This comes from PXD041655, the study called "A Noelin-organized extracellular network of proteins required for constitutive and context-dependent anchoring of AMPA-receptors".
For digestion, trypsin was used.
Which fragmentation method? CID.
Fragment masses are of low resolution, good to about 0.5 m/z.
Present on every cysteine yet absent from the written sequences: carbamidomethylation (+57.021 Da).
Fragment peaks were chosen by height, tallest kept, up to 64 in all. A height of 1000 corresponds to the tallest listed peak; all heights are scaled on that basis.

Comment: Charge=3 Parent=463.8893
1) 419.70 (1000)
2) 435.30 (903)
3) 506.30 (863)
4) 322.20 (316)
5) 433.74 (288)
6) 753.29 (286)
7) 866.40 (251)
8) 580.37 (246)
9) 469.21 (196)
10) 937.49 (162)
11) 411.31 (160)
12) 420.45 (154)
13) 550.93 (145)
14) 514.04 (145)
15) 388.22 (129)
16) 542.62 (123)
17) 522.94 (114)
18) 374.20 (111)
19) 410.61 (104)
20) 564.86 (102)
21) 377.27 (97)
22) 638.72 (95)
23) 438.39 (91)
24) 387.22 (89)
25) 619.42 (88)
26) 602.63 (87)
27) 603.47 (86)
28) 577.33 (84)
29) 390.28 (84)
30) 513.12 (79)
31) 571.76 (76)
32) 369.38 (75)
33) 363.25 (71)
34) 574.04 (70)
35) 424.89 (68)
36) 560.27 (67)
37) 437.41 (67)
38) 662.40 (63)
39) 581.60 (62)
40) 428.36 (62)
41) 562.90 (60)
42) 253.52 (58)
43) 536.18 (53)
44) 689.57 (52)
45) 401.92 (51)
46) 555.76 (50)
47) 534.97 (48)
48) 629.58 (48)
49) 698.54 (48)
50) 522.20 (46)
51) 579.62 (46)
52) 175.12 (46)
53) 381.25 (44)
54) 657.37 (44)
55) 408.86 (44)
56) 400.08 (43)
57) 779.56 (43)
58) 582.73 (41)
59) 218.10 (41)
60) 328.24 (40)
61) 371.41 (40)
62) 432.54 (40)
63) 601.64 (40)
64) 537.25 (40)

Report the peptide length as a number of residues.
Residue count: 11.

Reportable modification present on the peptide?
No, there is none to report.

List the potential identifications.
- ETDQHCLALFR (prob. 99%)

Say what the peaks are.
175.12 y1 | 322.20 y2 | 377.27 b6-H2O++ | 387.22 y9+++ | 390.28 y6++ | 433.74 b7-H2O++ | 435.30 y3 | 469.21 b8-H2O++ | 506.30 y4 | 522.94 y8++ | 534.97 b9++ | 580.37 y9++ | 619.42 y5 | 753.29 b6-H2O | 779.56 y6 | 866.40 b7-H2O | 937.49 b8-H2O

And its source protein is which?
Palmitoyl thioesterase CPT1C (Cpt1c, Q8BGD5, Mus musculus), residues 619 to 629.

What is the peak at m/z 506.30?
m/z 506.30: y4, the last 4 residues (ALFR), charge 1+.

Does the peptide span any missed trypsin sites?
Missed sites: 0.